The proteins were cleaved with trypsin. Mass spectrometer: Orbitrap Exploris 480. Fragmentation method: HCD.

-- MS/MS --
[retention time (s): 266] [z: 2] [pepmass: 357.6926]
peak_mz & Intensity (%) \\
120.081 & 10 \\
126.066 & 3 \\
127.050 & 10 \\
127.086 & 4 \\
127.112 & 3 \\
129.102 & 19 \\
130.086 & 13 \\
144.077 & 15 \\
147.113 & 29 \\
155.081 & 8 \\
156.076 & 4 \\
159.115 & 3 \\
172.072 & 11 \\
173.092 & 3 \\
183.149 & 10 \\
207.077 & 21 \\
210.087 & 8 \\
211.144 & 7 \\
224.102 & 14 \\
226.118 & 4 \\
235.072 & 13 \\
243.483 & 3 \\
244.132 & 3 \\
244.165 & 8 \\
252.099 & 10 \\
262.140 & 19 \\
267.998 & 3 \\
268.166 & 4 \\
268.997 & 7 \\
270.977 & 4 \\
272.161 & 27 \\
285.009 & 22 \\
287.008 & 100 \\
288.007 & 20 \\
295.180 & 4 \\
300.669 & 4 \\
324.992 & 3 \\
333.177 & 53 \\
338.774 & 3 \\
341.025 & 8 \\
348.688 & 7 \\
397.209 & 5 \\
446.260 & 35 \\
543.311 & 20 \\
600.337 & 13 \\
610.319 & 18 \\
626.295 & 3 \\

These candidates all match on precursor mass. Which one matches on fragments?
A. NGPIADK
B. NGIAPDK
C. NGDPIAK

Choice A, NGPIADK. Ion matches (b and y): 9 for A, 7 for B and 6 for C.

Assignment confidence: almost certain
What each peak is: 147.11 [y1+], 262.14 [y2+], 333.18 [y3+], 446.26 [y4+], 543.31 [y5+], 272.16 [y5++], 600.34 [y6+], 300.67 [y6++], 172.07 [b2+], 129.10 [y1-H2O+], 130.09 [y1-NH3+], 244.13 [y2-H2O+], 252.10 [b3-NH3+], 144.08 [a2+], 348.69 [parent-H2O++], 127.09 [int. GP-CO], 155.08 [int. GP], 183.15 [int. PI-CO], 211.14 [int. PI], 268.17 [int. GPI], 397.21 [int. PIAD]